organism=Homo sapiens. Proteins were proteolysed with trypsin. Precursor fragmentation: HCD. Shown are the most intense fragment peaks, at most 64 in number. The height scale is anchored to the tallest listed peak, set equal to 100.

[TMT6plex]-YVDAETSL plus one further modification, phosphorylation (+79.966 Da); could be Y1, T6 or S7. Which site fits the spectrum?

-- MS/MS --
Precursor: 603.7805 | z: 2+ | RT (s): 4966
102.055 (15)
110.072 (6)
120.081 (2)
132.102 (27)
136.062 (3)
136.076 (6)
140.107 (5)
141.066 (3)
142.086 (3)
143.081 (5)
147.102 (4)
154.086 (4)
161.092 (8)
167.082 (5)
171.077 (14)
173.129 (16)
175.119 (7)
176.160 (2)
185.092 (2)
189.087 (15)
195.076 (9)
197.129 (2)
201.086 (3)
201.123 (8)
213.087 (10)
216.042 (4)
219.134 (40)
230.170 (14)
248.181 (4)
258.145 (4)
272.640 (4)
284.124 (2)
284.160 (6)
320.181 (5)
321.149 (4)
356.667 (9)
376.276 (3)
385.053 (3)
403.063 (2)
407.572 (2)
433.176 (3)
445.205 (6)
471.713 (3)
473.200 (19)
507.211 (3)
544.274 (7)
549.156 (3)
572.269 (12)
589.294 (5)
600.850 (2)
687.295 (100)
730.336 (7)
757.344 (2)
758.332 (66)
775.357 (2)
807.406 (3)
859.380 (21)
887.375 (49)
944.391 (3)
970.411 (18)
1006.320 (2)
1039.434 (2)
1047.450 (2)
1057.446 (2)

Judged by b3 at 687.295, b4 at 758.332 and b5 at 887.375, the fit is to Y1 and not to T6. b3 at 687.295, b4 at 758.332 and b5 at 887.375 can be explained by Y1 but not by S7. The modification lies on Y1, hence [TMT6plex]-Y[Phospho]VDAETSL.

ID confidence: 99%
Matched peaks:
- 102.06: immonium E
- 132.10: y1
- 136.08: immonium Y
- 161.09: internal TS-CO
- 171.08: internal TS-H2O
- 189.09: internal TS
- 201.09: internal AE
- 201.12: y2-H2O
- 216.04: immonium Y(ph)
- 219.13: y2
- 230.17: intact tag
- 320.18: y3
- 445.21: a1
- 473.20: b1
- 544.27: a2
- 572.27: b2
- 687.30: b3
- 730.34: a4
- 758.33: b4
- 859.38: a5
- 887.38: b5
- 970.41: b6-H2O
- 1057.45: b7-H2O